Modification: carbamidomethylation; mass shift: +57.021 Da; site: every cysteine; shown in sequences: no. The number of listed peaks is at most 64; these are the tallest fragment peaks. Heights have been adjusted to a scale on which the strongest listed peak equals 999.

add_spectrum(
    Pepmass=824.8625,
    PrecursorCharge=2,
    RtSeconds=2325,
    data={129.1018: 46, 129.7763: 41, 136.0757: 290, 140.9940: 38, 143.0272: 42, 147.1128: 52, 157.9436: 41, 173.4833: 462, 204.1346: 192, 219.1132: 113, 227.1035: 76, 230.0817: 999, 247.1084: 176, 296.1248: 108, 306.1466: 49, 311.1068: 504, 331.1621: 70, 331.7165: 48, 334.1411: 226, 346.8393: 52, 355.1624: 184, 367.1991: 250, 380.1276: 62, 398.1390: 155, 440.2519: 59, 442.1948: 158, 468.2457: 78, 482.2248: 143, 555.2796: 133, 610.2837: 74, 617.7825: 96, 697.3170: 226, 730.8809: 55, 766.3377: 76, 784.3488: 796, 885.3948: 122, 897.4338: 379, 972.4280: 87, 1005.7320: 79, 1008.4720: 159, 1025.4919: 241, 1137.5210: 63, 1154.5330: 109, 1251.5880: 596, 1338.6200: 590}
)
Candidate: YM(ox)SPEQISSQDYGK (secure)
Modified residues: oxidation on M2 | Bonds covered: 12 of 13 | Protein: Interferon-induced, double-stranded RNA-activated protein kinase (EIF2AK2, P19525) | Residues: 454-467 | Protein's organism: Homo sapiens | Neutral mass: 1647.710 Da | Order not shown by the fragments: Y1-M2
Annotated peaks: 147.1128 y_1, 204.1346 y_2, 367.1991 y_3, 482.2248 y_4, 610.2837 y_5, 697.3170 y_6, 784.3488 y_7, 897.4338 y_8, 1025.4919 y_9, 1154.5330 y_10, 1251.5880 y_11, 1338.6200 y_12, 311.1068 b_2, 398.1390 b_3, 129.1018 y_1-H2O, 766.3377 y_7-H2O, 1008.4720 y_9-NH3, 617.7825 y_11-NH3 2+, 247.1084 b_2-CH4SO, 334.1411 b_3-CH4SO, 380.1276 b_3-H2O, 227.1035 int(PE), 355.1624 int(PEQ), 442.1948 int(SPEQ), 468.2457 int(PEQI), 555.2796 int(PEQIS), 136.0757 Imm-Y

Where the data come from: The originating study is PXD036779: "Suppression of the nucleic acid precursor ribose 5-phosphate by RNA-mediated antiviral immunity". Sample species: Homo sapiens. The study asks how the antiviral kinase PKR changes host glucose metabolism, and proposes that it phosphorylates and inhibits ribose 5-phosphate isomerase A (RPIA). In this proteomics part, split-Venus-tagged RPIA was co-expressed in PKR-suppressed HEK293 cells with either wild-type PKR or kinase-dead PKR (K296R). Complexes were captured by GFP-Trap to map phosphorylated residues. Sample conditions: strain: HEK293 (PKR suppressed); material: cells; time: 48 h after transfection; extract: GFP-Trap pull-down, tryptic digest. The protease used was trypsin. Instrument: Orbitrap Fusion.